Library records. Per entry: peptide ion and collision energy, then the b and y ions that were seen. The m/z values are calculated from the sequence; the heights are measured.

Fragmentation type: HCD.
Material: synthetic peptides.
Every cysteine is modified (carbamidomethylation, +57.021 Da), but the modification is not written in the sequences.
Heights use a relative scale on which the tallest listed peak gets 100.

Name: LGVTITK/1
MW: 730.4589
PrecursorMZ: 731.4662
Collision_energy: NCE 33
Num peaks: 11
147.11 21 y1
171.11 11 b2
248.16 92 y2
270.18 34 b3
361.24 53 y3
371.23 100 b4
462.29 65 y4
484.31 19 b5
561.36 11 y5
585.36 11 b6
618.38 18 y6

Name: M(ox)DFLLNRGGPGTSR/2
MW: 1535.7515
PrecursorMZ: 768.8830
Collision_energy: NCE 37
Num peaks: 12
175.12 15 y1
262.15 3 y2
263.07 7 b2
410.14 10 b3
451.23 1 y9++
507.78 1 y10++
517.27 4 y5
523.22 1 b4
574.29 4 y6
631.32 21 y7
637.85 100 y12++
695.37 11 y13++

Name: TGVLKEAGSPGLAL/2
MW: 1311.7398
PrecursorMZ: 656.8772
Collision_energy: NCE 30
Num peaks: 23
132.10 54 y1
159.08 19 b2
203.14 88 y2
258.14 44 b3
316.22 5 y3
371.23 14 b4
422.23 6 b9++
470.30 74 y5
470.76 7 b10++
499.27 55 b11++
555.81 14 b12++
557.33 5 y6
591.33 17 b13++
628.37 17 b6
685.39 5 y8
699.40 23 b7
756.43 10 b8
843.46 60 b9
942.53 8 y10
997.53 100 b11
1055.61 6 y11
1110.62 34 b12
1181.65 8 b13

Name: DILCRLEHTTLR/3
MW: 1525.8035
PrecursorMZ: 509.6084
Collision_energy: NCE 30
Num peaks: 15
175.12 3 y1
229.12 11 b2
314.18 4 y5++
389.25 4 y3
490.30 12 y4
513.30 3 y8++
519.26 3 b8++
593.31 30 y9++
627.36 7 y5
649.85 100 y10++
658.33 2 b5
756.40 2 y6
771.42 2 b6
869.48 1 y7
900.46 8 b7

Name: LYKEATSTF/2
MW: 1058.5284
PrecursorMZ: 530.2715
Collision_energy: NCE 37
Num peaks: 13
166.09 100 y1
267.13 33 y2
277.15 8 b2
397.21 2 b7++
405.25 1 b3
455.21 2 y4
534.29 10 b4
605.33 7 b5
706.38 5 b6
783.39 20 y7
793.41 4 b7
894.46 2 b8
946.45 6 y8

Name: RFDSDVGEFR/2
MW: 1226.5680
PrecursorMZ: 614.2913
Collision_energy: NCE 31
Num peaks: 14
175.12 61 y1
322.19 100 y2
419.20 40 b3
506.24 4 b4
508.25 6 y4
607.32 74 y5
621.26 70 b5
720.33 11 b6
777.35 11 b7
809.38 33 y7
906.40 70 b8
924.41 5 y8
1053.46 8 b9
1071.47 12 y9

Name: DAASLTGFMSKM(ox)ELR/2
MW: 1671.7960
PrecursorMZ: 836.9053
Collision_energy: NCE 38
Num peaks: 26
175.12 21 y1
187.07 100 b2
258.11 61 b3
288.20 36 y2
345.14 33 b4
417.25 9 y3
455.73 1 y7++
458.22 3 b5
529.26 3 y8++
557.77 5 y9++
559.27 4 b6
564.28 6 y4
608.30 9 y10++
616.29 3 b7
664.84 2 y11++
692.38 6 y5
708.35 2 y12++
743.87 1 y13++
763.36 2 b8
779.41 14 y6
910.45 13 y7
1057.52 6 y8
1114.54 19 y9
1215.59 20 y10
1328.67 4 y11
1415.70 3 y12

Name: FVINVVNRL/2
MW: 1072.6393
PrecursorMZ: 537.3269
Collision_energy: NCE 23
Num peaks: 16
132.10 1 y1
247.14 71 b2
288.20 3 y2
360.23 13 b3
402.25 16 y3
414.26 35 y7++
463.79 2 y8++
471.78 12 b8++
474.27 9 b4
501.31 61 y4
573.34 16 b5
600.38 23 y5
672.41 2 b6
714.43 71 y6
827.51 100 y7
926.58 4 y8